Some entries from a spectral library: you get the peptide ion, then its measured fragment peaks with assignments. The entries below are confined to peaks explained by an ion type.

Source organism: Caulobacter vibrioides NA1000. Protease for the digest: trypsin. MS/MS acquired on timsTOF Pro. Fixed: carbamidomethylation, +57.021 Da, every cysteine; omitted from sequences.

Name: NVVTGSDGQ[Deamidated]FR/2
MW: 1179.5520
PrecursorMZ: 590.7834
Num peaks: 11
214.118 5 b(2)
313.185 15 b(3)
433.219 4 y(3)-H2O
508.250 16 y(4)
581.777 11 parent-H2O^2
623.288 5 y(5)
710.308 11 y(6)
767.329 43 y(7)
868.383 100 y(8)
950.434 5 y(9)-NH3
967.450 74 y(9)
Reliability: 90%

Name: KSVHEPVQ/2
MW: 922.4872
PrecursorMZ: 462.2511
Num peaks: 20
324.166 7 int SVH
326.169 4 y(3)-NH3
330.675 5 b(6)-H2O^2
343.200 12 y(3)
366.176 16 int VHE
434.246 10 b(4)-H2O
452.263 21 b(4)
453.744 9 parent-NH3^2
472.236 13 y(4)
553.305 16 a(5)
581.304 87 b(5)
609.297 13 y(5)
661.334 36 b(6)-NH3
678.358 50 b(6)
708.370 9 y(6)
749.430 41 a(7)
759.409 10 b(7)-H2O
777.380 13 y(7)-H2O
777.424 100 b(7)
795.394 15 y(7)
Reliability: 99%

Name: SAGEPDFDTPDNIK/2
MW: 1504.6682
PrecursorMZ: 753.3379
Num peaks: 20
216.097 1 b(3)
284.122 3 int GEP
327.128 1 b(4)-H2O
345.140 17 b(4)
475.186 1 int PDFD
489.262 1 y(4)
572.265 2 y(10)-H2O^2
586.320 11 y(5)
687.373 3 y(6)
701.322 1 y(13)-NH3^2
704.286 3 b(7)
709.819 1 y(13)^2
802.398 2 y(7)
920.368 1 b(9)
949.461 4 y(8)
1161.544 100 y(10)
1272.567 1 y(11)-H2O
1329.586 7 y(12)-H2O
1347.619 5 y(12)
1505.679 27 parent
Reliability: 99%

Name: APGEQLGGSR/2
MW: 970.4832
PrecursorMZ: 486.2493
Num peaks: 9
355.163 16 b(4)
376.197 24 y(4)
442.220 13 y(9)-NH3^2
489.275 38 y(5)
600.305 17 y(6)-NH3
617.329 100 y(6)
779.381 17 b(9)-H2O
803.408 79 y(8)
900.455 73 y(9)
Reliability: 99%